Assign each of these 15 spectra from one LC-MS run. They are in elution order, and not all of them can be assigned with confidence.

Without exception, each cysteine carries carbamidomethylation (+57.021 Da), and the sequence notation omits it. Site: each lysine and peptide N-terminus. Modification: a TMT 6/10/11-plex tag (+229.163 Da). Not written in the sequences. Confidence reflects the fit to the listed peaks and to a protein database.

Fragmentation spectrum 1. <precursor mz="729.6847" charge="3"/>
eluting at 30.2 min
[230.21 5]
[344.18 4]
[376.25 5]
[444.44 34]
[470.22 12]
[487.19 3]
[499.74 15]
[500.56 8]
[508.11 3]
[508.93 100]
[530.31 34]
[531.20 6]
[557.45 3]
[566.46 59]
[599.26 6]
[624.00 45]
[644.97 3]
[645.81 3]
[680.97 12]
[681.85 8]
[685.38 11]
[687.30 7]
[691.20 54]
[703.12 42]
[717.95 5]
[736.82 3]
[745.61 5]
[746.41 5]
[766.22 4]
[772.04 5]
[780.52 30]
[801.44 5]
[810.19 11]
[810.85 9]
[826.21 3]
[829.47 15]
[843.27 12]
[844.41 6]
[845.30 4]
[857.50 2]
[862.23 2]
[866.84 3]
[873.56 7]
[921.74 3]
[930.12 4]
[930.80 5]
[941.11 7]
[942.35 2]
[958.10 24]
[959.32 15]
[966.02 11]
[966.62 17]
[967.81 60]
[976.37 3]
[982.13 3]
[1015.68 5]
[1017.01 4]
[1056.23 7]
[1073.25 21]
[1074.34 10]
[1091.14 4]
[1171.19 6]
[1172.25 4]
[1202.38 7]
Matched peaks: 376.25 [y1]; 530.31 [y3]; 444.44 [y4^2+]; 508.93 [y5^2+]; 566.46 [y6^2+]; 624.00 [y7^2+]; 810.19 [y10^2+]; 344.18 [b1]; 826.21 [b5]; 1056.23 [b7]; 829.47 [b10^2+]; 873.56 [y12-H3PO4^2+]; 470.22 [b3-H3PO4]; 599.26 [b4-H3PO4]; 843.27 [b6-H3PO4]; 1202.38 [b9-H3PO4]; 780.52 [b10-H3PO4^2+]; 857.50 [b12-H3PO4^2+]; 531.20 [y3 M+1]; 844.41 [b6-H3PO4 M+1]
Best match: NGS(+79.97)EEDDDEKPGK
Probability: 0.99
Mods: phosphorylation on S3 | Elemental formula: C79[13C]12H147N19[15N]3O37P | Neutral mass: 2186.032 Da

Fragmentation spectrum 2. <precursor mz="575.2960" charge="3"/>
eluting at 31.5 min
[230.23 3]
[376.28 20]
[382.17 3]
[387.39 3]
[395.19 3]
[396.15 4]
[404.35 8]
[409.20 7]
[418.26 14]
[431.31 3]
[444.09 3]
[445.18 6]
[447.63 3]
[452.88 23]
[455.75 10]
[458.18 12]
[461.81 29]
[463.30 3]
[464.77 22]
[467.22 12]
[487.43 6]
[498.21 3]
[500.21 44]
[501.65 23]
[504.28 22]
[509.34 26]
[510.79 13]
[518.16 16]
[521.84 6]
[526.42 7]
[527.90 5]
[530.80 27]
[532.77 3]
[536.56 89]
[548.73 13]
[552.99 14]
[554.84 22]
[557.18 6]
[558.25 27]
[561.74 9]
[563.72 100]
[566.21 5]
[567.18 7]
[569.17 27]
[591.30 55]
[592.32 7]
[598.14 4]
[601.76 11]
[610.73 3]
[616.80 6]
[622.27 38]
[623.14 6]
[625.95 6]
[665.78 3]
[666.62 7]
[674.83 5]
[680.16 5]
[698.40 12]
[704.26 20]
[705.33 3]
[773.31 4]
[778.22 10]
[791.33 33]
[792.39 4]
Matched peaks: 376.28 [y1]; 504.28 [y2]; 591.30 [y3]; 704.26 [y4]; 791.33 [y5]; 464.77 [y6^2+]; 563.72 [y8^2+]; 431.31 [b3]; 598.14 [b4]; 467.22 [b7^2+]; 510.79 [b8^2+]; 567.18 [b9^2+]; 610.73 [b10^2+]; 674.83 [b11^2+]; 500.21 [b4-H3PO4]; 698.40 [b6-H3PO4]; 418.26 [b7-H3PO4^2+]; 458.18 [b7-H2O^2+]; 461.81 [b8-H3PO4^2+]; 501.65 [b8-H2O^2+]; 518.16 [b9-H3PO4^2+]; 558.25 [b9-H2O^2+]; 561.74 [b10-H3PO4^2+]; 601.76 [b10-H2O^2+]; 625.95 [b11-H3PO4^2+]; 592.32 [y3 M+1]; 705.33 [y4 M+1]; 792.39 [y5 M+1]
Best match: GSGS(+79.97)PTHSLSQK
Probability: 0.98
Mods: phosphorylation on S4 | Elemental formula: C64[13C]8H121N18[15N]2O26P | Neutral mass: 1722.866 Da

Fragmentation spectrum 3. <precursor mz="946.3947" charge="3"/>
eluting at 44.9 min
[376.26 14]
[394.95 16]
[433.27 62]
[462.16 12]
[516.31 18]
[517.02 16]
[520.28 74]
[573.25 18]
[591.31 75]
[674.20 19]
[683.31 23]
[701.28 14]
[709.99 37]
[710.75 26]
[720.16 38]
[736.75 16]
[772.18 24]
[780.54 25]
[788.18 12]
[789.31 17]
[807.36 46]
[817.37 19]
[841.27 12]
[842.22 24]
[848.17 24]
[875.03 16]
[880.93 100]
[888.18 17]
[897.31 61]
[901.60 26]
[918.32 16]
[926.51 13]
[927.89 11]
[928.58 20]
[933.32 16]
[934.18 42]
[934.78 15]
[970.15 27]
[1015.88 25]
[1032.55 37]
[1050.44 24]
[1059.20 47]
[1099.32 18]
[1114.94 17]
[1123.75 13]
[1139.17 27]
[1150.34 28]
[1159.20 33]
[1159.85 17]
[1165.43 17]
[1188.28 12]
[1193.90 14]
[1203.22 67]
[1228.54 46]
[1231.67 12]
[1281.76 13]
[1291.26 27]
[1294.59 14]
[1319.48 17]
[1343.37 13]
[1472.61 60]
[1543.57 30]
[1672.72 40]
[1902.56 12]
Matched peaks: 376.26 [y1]; 433.27 [y2]; 520.28 [y3]; 591.31 [y4]; 720.16 [y5]; 807.36 [y6]; 1050.44 [y8]; 1165.43 [y9]; 1294.59 [y10]; 683.31 [y11^2+]; 934.18 [y15^2+]; 841.27 [b5]; 1099.32 [b7]; 1228.54 [b8]; 1343.37 [b9]; 1472.61 [b10]; 736.75 [b10^2+]; 1543.57 [b11]; 772.18 [b11^2+]; 1672.72 [b12]; 1902.56 [b14]; 1015.88 [b15^2+]; 1059.20 [b16^2+]; 1123.75 [b17^2+]; 1159.20 [b18^2+]; 1203.22 [b19^2+]; 1231.67 [b20^2+]; 573.25 [y4-H2O]; 789.31 [y6-H2O]; 788.18 [b12-H3PO4^2+]; 1114.94 [b17-H2O^2+]; 1150.34 [b18-H2O^2+]; 1193.90 [b19-H2O^2+]
Best match: LSS(+79.97)EDEEEDEAEDDQSEASGK
Probability: 0.50
Other contenders: LS(+79.97)SEDEEEDEAEDDQSEASGK (prob. 0.50)
The peaks do not settle the modification site.
Neutral mass: 2836.162 Da

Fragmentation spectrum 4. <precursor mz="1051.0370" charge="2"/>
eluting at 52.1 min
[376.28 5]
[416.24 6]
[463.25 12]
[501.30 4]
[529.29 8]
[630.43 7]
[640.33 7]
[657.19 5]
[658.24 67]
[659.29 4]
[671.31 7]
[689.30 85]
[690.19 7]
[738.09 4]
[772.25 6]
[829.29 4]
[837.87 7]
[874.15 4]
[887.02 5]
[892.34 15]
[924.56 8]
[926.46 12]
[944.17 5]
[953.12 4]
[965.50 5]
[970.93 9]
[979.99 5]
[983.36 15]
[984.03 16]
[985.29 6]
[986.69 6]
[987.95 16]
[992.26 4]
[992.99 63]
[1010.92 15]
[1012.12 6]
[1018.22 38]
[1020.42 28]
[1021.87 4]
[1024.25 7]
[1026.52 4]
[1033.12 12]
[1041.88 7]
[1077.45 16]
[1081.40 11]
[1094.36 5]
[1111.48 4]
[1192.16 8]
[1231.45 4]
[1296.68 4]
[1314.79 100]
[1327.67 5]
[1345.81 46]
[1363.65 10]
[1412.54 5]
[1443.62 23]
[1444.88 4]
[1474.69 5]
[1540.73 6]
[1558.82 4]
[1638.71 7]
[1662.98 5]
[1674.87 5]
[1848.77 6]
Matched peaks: 376.28 [y1]; 463.25 [y2]; 689.30 [y4]; 1024.25 [y7]; 1081.40 [y8]; 1443.62 [y11]; 887.02 [y14^2+]; 416.24 [b2]; 529.29 [b3]; 658.24 [b4]; 892.34 [b6]; 1020.42 [b7]; 1077.45 [b8]; 1231.45 [b10]; 1412.54 [b11]; 1638.71 [b13]; 671.31 [y4-H2O]; 772.25 [y5-H3PO4]; 829.29 [y6-H3PO4]; 926.46 [y7-H3PO4]; 983.36 [y8-H3PO4]; 1111.48 [y9-H3PO4]; 1474.69 [y12-H3PO4]; 1674.87 [y14-H3PO4]; 837.87 [y14-H3PO4^2+]; 640.33 [b4-H2O]; 1314.79 [b11-H3PO4]; 1540.73 [b13-H3PO4]; 501.30 [a3]; 630.43 [a4]; 659.29 [b4 M+1]; 690.19 [y4 M+1]
Best match: VSLEPHQGPGT(+79.97)PESK
Probability: 0.99
Mods: phosphorylation on T11 | Elemental formula: C83[13C]8H148N21[15N]2O31P | Neutral mass: 2100.059 Da

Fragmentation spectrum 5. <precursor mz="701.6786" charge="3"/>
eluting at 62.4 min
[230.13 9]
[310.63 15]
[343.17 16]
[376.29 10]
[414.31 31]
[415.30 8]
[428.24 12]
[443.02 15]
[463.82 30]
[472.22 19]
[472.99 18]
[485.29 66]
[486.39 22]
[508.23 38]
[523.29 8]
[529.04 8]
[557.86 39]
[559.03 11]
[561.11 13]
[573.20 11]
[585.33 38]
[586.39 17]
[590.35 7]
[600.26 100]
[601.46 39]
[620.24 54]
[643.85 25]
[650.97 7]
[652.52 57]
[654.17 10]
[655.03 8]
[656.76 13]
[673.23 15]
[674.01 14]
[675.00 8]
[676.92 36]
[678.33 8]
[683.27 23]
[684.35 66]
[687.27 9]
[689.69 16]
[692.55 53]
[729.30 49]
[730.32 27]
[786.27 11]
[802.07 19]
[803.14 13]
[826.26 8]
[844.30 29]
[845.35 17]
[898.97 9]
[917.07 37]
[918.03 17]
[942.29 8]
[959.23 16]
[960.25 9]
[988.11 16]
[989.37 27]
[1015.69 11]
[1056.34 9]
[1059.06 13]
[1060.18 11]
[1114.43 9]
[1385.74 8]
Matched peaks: 523.29 [y4]; 620.24 [y5]; 310.63 [y5^2+]; 989.37 [y8]; 343.17 [b1]; 786.27 [b5]; 1015.69 [b8]; 508.23 [b8^2+]; 1114.43 [b9]; 557.86 [b9^2+]; 1385.74 [b12-H3PO4]; 898.97 [b15-H2O^2+]
Best match: LSMPQSAAVSTT(+79.97)PPHNR
Probability: 0.75
Other contenders: LSMPQSAAVST(+79.97)TPPHNR (prob. 0.10); LSMPQSAAVS(+79.97)TTPPHNR (prob. 0.05)
The peaks do not settle the modification site.
Neutral mass: 2102.014 Da

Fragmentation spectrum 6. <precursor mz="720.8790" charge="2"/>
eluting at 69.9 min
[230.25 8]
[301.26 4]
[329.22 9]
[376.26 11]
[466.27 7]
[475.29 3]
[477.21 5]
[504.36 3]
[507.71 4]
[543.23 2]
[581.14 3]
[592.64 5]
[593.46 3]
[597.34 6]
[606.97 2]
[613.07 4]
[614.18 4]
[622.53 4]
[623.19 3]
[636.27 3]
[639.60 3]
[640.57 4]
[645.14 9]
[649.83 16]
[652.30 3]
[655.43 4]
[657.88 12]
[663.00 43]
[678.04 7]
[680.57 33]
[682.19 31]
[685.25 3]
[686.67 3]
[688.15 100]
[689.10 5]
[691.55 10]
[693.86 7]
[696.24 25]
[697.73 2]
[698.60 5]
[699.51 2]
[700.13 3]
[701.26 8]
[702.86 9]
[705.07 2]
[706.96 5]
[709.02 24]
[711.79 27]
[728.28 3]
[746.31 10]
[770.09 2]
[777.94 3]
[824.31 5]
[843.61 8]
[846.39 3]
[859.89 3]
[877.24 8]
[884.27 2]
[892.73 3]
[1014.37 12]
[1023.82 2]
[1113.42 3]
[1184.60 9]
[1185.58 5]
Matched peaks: 376.26 [y1]; 477.21 [y2]; 329.22 [b1]; 466.27 [b2]; 597.34 [b3]; 746.31 [y4-H3PO4]; 1014.37 [y6-H3PO4]; 507.71 [y6-H3PO4^2+]; 301.26 [a1]; 711.79 [precursor-H2O^2+]
Best match: VHMT(+79.97)WTK
Probability: 0.80
Other contenders: VHMTWT(+79.97)K (prob. 0.15)
The peaks do not settle the modification site.
Neutral mass: 1439.743 Da

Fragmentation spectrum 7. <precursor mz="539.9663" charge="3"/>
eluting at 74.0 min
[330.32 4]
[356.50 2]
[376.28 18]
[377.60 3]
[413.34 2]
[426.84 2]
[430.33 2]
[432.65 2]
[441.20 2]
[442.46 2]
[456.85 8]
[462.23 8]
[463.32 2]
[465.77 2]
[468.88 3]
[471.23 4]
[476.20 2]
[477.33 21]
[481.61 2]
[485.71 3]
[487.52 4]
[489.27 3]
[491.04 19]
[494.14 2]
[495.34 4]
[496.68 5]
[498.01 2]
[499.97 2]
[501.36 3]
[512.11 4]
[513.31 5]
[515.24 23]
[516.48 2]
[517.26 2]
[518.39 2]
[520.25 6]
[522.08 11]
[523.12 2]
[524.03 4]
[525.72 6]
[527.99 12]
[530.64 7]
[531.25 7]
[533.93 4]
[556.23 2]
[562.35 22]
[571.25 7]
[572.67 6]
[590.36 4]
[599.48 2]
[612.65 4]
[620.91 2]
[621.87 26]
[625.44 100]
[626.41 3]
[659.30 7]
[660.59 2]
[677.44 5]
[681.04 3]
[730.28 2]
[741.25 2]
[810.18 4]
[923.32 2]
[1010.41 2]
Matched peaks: 376.28 [y1]; 477.33 [y2]; 590.36 [y3]; 677.44 [y4]; 515.24 [b8^2+]; 621.87 [b10^2+]; 462.23 [b7-H2O^2+]; 522.08 [b9-H3PO4^2+]; 562.35 [b9-H2O^2+]
Best match: SAS(+79.97)VSSISLTK
Probability: 0.60
Other contenders: S(+79.97)ASVSSISLTK (prob. 0.25); SASVS(+79.97)SISLTK (prob. 0.10)
The peaks do not settle the modification site.
Neutral mass: 1616.877 Da

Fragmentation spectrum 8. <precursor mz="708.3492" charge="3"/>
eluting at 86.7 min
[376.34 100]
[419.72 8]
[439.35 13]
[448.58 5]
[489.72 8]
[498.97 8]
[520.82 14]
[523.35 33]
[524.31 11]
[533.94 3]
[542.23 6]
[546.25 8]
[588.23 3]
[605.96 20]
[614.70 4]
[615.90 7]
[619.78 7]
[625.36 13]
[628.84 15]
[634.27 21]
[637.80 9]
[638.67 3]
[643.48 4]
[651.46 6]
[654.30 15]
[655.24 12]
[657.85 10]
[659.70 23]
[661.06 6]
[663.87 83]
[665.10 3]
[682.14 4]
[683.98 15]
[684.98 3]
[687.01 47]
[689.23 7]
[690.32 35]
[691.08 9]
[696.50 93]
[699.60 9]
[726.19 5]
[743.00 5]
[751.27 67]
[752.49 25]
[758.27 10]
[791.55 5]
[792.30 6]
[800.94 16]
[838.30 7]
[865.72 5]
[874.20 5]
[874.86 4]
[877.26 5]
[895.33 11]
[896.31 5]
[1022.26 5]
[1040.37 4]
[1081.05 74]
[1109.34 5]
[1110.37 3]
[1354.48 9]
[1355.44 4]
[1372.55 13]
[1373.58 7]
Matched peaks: 376.34 [y1]; 523.35 [y2]; 654.30 [y3]; 751.27 [y4]; 895.33 [y6]; 498.97 [y7^2+]; 542.23 [y8^2+]; 588.23 [b3]; 689.23 [b4]; 1040.37 [b7]; 520.82 [b7^2+]; 614.70 [b9^2+]; 643.48 [b10^2+]; 1372.55 [b11]; 687.01 [b11^2+]; 800.94 [b13^2+]; 625.36 [y10-H2O^2+]; 758.27 [b5-H3PO4]; 605.96 [b9-H2O^2+]; 1354.48 [b11-H2O]; 637.80 [b11-H3PO4^2+]; 439.35 [b2-H2O or y6-H2O^2+]; 634.27 [y10^2+ or b10-H2O^2+]; 524.31 [y2 M+1]; 896.31 [y6 M+1]; 1355.44 [b11-H2O M+1]; 1373.58 [b11 M+1]
Best match: VQMTS(+79.97)PSSTGSPMFK
Probability: 0.95
Mods: phosphorylation on S5 | Elemental formula: C83[13C]8H150N19[15N]2O30PS2 | Neutral mass: 2122.026 Da

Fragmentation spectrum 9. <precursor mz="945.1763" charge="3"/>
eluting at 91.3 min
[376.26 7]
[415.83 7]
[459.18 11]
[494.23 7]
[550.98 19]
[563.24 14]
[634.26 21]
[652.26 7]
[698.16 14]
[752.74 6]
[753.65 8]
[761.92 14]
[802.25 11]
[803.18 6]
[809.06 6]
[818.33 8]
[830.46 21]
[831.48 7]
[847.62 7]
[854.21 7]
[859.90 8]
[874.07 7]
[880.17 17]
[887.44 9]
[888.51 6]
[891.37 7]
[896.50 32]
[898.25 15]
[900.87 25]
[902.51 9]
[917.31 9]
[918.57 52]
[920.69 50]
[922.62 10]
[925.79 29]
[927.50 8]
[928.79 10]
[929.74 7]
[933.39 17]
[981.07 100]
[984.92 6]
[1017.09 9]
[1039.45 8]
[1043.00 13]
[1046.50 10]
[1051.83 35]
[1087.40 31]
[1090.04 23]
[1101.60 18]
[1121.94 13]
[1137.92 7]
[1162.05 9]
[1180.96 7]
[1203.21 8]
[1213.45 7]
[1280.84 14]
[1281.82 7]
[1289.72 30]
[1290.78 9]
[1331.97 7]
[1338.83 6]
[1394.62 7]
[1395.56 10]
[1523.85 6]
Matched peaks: 376.26 [y1]; 830.46 [y3]; 1046.50 [y5]; 1280.84 [y7]; 698.16 [y9^2+]; 761.92 [y10^2+]; 854.21 [y12^2+]; 1051.83 [y16^2+]; 1087.40 [y17^2+]; 494.23 [b2]; 1121.94 [y18-H3PO4^2+]; 1203.21 [y19-H3PO4^2+]; 563.24 [b3-H3PO4]; 634.26 [b4-H3PO4]; 1180.96 [b19-H3PO4^2+]; 831.48 [y3 M+1]; 1281.82 [y7 M+1]
Best match: TYS(+79.97)APAINAIQGGSFESPKK
Probability: 0.90
Other contenders: T(+79.97)YSAPAINAIQGGSFESPKK (prob. 0.05)
The peaks do not settle the modification site.
Mods: phosphorylation on S3 | Elemental formula: C116[13C]12H205N27[15N]3O39P | Neutral mass: 2832.507 Da

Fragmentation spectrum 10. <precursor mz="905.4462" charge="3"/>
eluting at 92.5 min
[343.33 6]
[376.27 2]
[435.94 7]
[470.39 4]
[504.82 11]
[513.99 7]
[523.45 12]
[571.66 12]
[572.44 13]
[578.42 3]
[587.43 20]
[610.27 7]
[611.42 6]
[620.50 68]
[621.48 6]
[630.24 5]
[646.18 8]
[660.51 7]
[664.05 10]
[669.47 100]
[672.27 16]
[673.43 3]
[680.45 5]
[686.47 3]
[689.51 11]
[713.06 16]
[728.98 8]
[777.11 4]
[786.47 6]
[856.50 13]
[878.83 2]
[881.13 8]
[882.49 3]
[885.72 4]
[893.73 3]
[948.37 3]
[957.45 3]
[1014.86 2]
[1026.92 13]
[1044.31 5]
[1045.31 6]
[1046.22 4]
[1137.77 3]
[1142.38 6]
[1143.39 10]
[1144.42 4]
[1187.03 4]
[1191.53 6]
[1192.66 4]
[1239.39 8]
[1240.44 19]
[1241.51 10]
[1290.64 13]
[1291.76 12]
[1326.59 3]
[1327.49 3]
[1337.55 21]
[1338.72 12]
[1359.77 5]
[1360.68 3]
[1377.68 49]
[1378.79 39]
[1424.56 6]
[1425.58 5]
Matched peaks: 610.27 [y5]; 777.11 [y6]; 1143.39 [y10]; 572.44 [y10^2+]; 1240.44 [y11]; 1337.55 [y12]; 669.47 [y12^2+]; 1424.56 [y13]; 713.06 [y13^2+]; 343.33 [b1]; 672.27 [b4]; 957.45 [b7]; 1191.53 [b9]; 1290.64 [b10]; 1377.68 [b11]; 689.51 [b11^2+]; 786.47 [b13^2+]; 948.37 [y9-H3PO4]; 1326.59 [y13-H3PO4]; 664.05 [y13-H3PO4^2+]; 680.45 [b11-H2O^2+]; 620.50 [y12-H3PO4^2+ or y11^2+]; 673.43 [b4 M+1]; 1144.42 [y10 M+1]; 1192.66 [b9 M+1]; 1241.51 [y11 M+1]; 1291.76 [b10 M+1]; 1327.49 [y13-H3PO4 M+1]; 1338.72 [y12 M+1]; 1378.79 [b11 M+1]
Best match: IPMTPTSSFVSPPPPTAS(+79.97)PHSNR
Probability: 0.95
Mods: phosphorylation on S18 | Elemental formula: C114[13C]4H186N30[15N]O38PS | Neutral mass: 2713.317 Da

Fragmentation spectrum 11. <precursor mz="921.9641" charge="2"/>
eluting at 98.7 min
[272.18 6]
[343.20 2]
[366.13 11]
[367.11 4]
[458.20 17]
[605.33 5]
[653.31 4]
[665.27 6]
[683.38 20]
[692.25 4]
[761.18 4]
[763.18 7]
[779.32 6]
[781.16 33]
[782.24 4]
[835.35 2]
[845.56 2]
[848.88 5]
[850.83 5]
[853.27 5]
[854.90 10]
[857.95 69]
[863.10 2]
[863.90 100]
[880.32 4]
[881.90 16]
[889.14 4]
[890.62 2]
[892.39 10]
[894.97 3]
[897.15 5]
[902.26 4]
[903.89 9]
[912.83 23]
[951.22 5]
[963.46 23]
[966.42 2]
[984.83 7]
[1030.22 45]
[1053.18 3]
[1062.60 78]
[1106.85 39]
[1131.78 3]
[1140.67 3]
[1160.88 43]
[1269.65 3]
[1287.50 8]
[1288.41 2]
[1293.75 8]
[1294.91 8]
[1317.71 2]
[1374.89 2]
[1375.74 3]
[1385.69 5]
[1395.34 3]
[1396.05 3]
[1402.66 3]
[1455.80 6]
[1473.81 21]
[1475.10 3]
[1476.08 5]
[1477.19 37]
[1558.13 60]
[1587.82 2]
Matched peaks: 272.18 [y2]; 781.16 [y7]; 880.32 [y8]; 951.22 [y9]; 1385.69 [y13]; 343.20 [b1]; 458.20 [b2]; 605.33 [b3]; 692.25 [b4]; 779.32 [b5]; 892.39 [b6]; 963.46 [b7]; 1062.60 [b8]; 1317.71 [b11]; 683.38 [y7-H3PO4]; 763.18 [y7-H2O]; 853.27 [y9-H3PO4]; 966.42 [y10-H3PO4]; 1140.67 [y12-H3PO4]; 1287.50 [y13-H3PO4]; 1402.66 [y14-H3PO4]; 1473.81 [b13-H3PO4]; 912.83 [precursor-H2O^2+]; 1288.41 [y13-H3PO4 M+1]
Best match: IDFSSIAVPGTSS(+79.97)PR
Probability: 0.85
Other contenders: IDFSSIAVPGTS(+79.97)SPR (prob. 0.15)
The peaks do not settle the modification site.
Mods: phosphorylation on S13 | Elemental formula: C75[13C]4H129N19[15N]O28P | Neutral mass: 1841.914 Da

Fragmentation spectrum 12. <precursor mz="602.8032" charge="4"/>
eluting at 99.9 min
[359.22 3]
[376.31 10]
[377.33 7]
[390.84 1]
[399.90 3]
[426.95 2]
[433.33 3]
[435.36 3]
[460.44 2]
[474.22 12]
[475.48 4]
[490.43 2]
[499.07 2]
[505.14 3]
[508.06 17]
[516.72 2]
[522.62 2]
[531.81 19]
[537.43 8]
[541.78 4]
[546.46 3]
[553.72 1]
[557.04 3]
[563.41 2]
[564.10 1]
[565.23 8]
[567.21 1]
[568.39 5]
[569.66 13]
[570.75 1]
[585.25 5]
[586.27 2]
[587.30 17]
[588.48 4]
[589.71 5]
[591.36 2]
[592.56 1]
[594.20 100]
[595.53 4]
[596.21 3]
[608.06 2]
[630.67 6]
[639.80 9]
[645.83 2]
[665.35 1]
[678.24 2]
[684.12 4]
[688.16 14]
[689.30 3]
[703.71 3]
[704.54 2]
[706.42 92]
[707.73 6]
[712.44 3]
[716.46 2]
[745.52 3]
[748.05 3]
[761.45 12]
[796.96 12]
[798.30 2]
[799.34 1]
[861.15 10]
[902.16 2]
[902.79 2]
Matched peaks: 359.22 [y3]; 474.22 [y4]; 587.30 [y5]; 688.16 [y6]; 706.42 [y12^2+]; 761.45 [b10^2+]; 796.96 [b11^2+]; 531.81 [b11^3+]; 861.15 [b12^2+]; 712.44 [b10-H3PO4^2+]; 748.05 [b11-H3PO4^2+]; 508.06 [b7-H3PO4^2+ or b10^3+]; 639.80 [y11-H2O^2+ or b14-H2O^3+]; 588.48 [y5 M+1]; 689.30 [y6 M+1]
Best match: S(+79.97)LPRPHDFFDAQTLDAIR
Probability: 0.99
Mods: phosphorylation on S1 | Elemental formula: C102[13C]4H164N28[15N]O33P | Neutral mass: 2407.184 Da

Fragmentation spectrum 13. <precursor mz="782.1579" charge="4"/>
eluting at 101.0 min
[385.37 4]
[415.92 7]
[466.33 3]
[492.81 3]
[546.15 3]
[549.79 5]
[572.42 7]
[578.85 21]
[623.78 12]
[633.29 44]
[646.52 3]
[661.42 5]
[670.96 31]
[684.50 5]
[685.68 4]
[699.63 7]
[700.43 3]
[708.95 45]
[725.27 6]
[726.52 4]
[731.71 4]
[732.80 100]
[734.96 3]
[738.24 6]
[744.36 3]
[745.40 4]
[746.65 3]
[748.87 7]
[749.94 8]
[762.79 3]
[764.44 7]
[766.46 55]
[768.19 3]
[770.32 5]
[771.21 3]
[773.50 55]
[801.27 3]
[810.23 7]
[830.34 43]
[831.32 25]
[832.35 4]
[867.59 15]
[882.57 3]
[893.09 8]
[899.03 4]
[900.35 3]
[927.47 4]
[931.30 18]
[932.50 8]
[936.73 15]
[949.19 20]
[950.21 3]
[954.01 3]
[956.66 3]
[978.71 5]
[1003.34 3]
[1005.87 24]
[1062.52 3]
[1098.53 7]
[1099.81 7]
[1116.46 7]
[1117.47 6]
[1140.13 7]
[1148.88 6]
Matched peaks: 830.34 [y8]; 931.30 [y9]; 1116.46 [y11]; 949.19 [b12^2+]; 633.29 [b12^3+]; 1005.87 [b13^2+]; 670.96 [b13^3+]; 1062.52 [b14^2+]; 936.73 [b21^3+]; 385.37 [b3-H3PO4^2+]; 725.27 [b9-H3PO4^2+]; 956.66 [b13-H3PO4^2+]; 708.95 [b8^2+ or b14^3+]; 867.59 [b11^2+ or b3]; 831.32 [y8 M+1]; 932.50 [y9 M+1]; 1117.47 [y11 M+1]
Best match: KLS(+79.97)PVHSEMADYINATPSTLLGSR
Probability: 0.70
Other contenders: KLSPVHS(+79.97)EMADYINATPSTLLGSR (prob. 0.30)
The peaks do not settle the modification site.
Neutral mass: 3124.602 Da

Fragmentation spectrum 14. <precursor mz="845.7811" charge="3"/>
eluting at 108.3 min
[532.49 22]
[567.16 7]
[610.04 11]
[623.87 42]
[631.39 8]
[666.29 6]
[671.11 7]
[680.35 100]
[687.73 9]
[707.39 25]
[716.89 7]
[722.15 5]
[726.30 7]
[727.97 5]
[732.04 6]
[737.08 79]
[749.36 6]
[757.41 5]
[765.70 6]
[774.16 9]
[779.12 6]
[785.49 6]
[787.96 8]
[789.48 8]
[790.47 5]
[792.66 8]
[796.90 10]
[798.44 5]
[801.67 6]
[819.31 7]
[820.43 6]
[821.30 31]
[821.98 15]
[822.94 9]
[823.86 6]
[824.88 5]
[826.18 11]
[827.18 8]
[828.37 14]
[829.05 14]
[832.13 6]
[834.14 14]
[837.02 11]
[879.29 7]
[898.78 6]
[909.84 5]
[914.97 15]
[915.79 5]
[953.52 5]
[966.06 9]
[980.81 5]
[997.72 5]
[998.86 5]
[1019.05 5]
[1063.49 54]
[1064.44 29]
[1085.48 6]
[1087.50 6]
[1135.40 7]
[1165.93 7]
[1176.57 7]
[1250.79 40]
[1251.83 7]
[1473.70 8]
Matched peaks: 707.39 [y4]; 821.98 [y5]; 879.29 [y6]; 966.06 [y7]; 1063.49 [y8]; 532.49 [y8^2+]; 1176.57 [y9]; 765.70 [y13^2+]; 567.16 [b9^2+]; 623.87 [b10^2+]; 680.35 [b11^2+]; 737.08 [b12^2+]; 829.05 [b14^2+]; 914.97 [b16^2+]; 631.39 [b11-H3PO4^2+]; 687.73 [b12-H3PO4^2+]; 610.04 [y3 or b4]; 822.94 [y5 M+1]; 1064.44 [y8 M+1]
Best match: GSVHS(+79.97)LDAGLLLPSGDPFSK
Probability: 0.60
Other contenders: GS(+79.97)VHSLDAGLLLPSGDPFSK (prob. 0.40)
The peaks do not settle the modification site.
Neutral mass: 2534.321 Da

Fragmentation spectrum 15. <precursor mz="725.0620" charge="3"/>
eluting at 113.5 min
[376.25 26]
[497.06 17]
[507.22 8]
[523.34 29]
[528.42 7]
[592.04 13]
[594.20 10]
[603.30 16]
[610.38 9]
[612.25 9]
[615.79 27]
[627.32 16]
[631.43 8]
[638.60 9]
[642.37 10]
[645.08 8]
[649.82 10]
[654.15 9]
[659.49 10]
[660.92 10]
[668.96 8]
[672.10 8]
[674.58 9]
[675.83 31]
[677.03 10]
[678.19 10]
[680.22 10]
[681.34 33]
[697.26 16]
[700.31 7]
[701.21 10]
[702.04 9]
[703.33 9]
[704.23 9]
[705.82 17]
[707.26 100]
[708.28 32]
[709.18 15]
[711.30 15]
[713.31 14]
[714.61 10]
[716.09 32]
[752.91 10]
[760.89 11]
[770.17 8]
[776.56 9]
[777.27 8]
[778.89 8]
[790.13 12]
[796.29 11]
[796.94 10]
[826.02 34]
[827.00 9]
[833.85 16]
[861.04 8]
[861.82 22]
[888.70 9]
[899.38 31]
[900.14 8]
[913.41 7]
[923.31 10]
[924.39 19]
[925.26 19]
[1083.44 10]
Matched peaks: 376.25 [y1]; 523.34 [y2]; 594.20 [y3]; 796.29 [y5]; 497.06 [y7^2+]; 603.30 [b3]; 700.31 [b4]; 913.41 [b6]; 826.02 [b13^2+]; 680.22 [y10^2+ or b10-H2O^2+]; 899.38 [b14^2+ or y14^2+]
Best match: FILPNVST(+79.97)PVSDAFK
Probability: 0.50
Other contenders: FILPNVS(+79.97)TPVSDAFK (prob. 0.45)
The peaks do not settle the modification site.
Neutral mass: 2172.164 Da

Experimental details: Sample source (organism): Homo sapiens. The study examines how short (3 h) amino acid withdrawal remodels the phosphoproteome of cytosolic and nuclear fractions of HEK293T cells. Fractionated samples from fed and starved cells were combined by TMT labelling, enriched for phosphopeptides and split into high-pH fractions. Nuclear/cytosolic fractionation; LysC/trypsin digestion, TMT labelling and pooling, Fe-NTA phosphopeptide enrichment, high-pH reversed-phase fractionation (6 fractions); nanoLC on Accucore150 C18, Orbitrap Fusion Lumos, SPS-MS3 TMT. Sample conditions: strain: HEK293T; material: cells; extract: phosphopeptide enrichment (Fe-NTA); fraction: 1. The digest was prepared with trypsin. Instrument used: Orbitrap Fusion Lumos. Fragmentation used: CID. Low-resolution MS/MS; allow 0.5 m/z on fragment masses.